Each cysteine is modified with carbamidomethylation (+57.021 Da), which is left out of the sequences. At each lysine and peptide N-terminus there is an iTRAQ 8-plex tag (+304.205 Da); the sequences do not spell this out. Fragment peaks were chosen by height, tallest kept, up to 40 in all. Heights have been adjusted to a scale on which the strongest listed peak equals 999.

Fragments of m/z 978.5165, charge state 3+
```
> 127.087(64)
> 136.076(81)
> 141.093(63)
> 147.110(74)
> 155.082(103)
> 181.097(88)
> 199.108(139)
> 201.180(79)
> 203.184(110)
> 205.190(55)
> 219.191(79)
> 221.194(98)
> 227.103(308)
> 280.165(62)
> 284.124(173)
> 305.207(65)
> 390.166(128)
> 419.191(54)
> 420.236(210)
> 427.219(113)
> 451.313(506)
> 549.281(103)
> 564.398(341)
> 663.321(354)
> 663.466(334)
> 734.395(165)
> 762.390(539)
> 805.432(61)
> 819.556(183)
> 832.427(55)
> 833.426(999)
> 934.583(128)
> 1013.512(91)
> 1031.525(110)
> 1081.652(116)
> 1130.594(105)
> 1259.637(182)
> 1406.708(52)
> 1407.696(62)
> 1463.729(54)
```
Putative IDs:
1) DENVAPTVEFGPEYFDGVVIK (99%)
Calculated mass: 2932.5320 Da; Precursor mass error: -1.5 ppm; Bonds covered: 16 of 20; Observed mass: 2932.528 Da
Peak annotations:
| m/z | ion |
|---|---|
| 451.31 | y1 |
| 564.40 | y2 |
| 663.47 | y3 |
| 819.56 | y5 |
| 934.58 | y6 |
| 1081.65 | y7 |
| 420.24 | b1 |
| 549.28 | b2 |
| 663.32 | b3 |
| 762.39 | b4 |
| 833.43 | b5 |
| 1031.53 | b7 |
| 1130.59 | b8 |
| 1259.64 | b9 |
| 1406.71 | b10 |
| 1463.73 | b11 |
| 1013.51 | b7-H2O |
| 734.40 | a4 |
| 805.43 | a5 |
| 127.09 | GP-CO internal |
| 155.08 | GP internal |
| 181.10 | PT-H2O internal |
| 199.11 | PT internal |
| 227.10 | PE internal |
| 284.12 | GPE internal |
| 390.17 | PEY internal |
| 419.19 | FDGV internal |
| 427.22 | PTVE internal |
| 136.08 | Y immonium |

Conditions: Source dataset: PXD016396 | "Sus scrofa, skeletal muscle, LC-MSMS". The sample material stems from Sus scrofa domesticus. Sample conditions: run type: fraction series; strain: Duroc x Landrace x Large White crossbred; material: longissimus dorsi skeletal muscle; multiplexed diets: control (1.31% lysine), lysine deficiency (0.83% lysine), lysine rescue, pooled reference; fraction: 12. The proteins underwent trypsin digestion. Mass spectrometer: Orbitrap Fusion. Fragmentation method: HCD.